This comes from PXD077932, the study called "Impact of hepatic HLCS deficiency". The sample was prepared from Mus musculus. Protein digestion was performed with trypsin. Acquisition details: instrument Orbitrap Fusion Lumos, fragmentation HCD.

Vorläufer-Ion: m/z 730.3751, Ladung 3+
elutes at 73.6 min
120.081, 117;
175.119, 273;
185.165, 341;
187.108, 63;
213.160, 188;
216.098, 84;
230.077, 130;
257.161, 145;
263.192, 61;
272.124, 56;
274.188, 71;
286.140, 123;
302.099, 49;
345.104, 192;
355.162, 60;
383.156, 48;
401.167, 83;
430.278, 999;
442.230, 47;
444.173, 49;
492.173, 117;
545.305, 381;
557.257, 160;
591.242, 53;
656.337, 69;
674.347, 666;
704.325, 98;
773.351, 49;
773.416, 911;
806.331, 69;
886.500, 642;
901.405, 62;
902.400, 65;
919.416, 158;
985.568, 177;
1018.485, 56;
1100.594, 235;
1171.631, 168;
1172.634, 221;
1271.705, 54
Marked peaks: 175.12 y1 +R, 274.19 y2 +V, 430.28 y4 +GV, 545.31 y5 +D, 674.35 y6 +E, 773.42 y7 +V, 886.50 y8 +L, 985.57 y9 +V, 1100.59 y10 +D, 1171.63 y11 +A, 213.16 b2 +IV, 442.23 b4 +ND, 557.26 b5 +D, 704.33 b6 +F, 919.42 b8 +SQ, 1018.49 b9 +V, 257.16 y2-NH3, 656.34 y6-H2O, 773.35 b7-H2O, 901.41 b8-H2O, 185.17 a2, 216.10 internal SQ, 230.08 internal ND, 272.12 internal DGV, 286.14 internal VAD, 302.10 internal EDG, 345.10 internal NDD, 401.17 internal VEDG, 444.17 internal VNDD, 492.17 internal NDDF, 120.08 imm(F), 1172.63 y11 iso1
Assignment: IVNDDFSQVADVLVEDGVVR [secure, 99%]
Formula: C95H153N25O34; Monoisotopic mass: 2188.1012 Da; Share of listed intensity explained: 94%; Bonds covered: 15 of 19; Protein match: Dihydropyrimidinase (Dpys, Q9EQF5); Taxon: Mus musculus; Neutral mass: 2188.103 Da; Residues whose order the peaks leave open: I1-V2, N3-D4, S7-Q8, G17-V18